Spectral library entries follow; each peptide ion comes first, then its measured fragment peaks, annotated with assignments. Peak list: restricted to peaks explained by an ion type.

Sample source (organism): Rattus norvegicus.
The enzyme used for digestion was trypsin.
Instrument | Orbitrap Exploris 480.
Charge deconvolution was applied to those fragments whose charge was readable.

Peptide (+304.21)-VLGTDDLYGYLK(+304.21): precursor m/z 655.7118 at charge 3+
136.0752 100 immonium Y
221.0916 2 internal YG
305.2135 8 whole tag
376.2863 6 a(1)
404.2820 22 b(1)
451.3190 69 y(1)
517.3652 14 b(2)
564.4026 32 y(2)
574.3875 9 b(3)
675.4349 6 b(4)
727.4666 9 y(3)
784.4861 23 y(4)
790.4634 7 b(5)
905.4878 82 b(6)
947.5437 6 y(5)
1018.5714 27 b(7)
1238.6603 3 b(9)
Chance of being right: 99%

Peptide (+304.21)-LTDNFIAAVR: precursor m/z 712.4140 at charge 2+
120.0804 34 immonium F
158.0919 8 y(1)-NH3
175.1183 36 y(1)
305.2132 27 whole tag
390.3026 7 a(1)
418.2966 21 b(1)
634.3710 8 b(3)
748.4131 23 b(4)
790.4546 53 y(7)
895.4827 30 b(5)
905.4803 9 y(8)
1006.5356 13 y(9)
1423.8181 100 parent
Chance of being right: 99%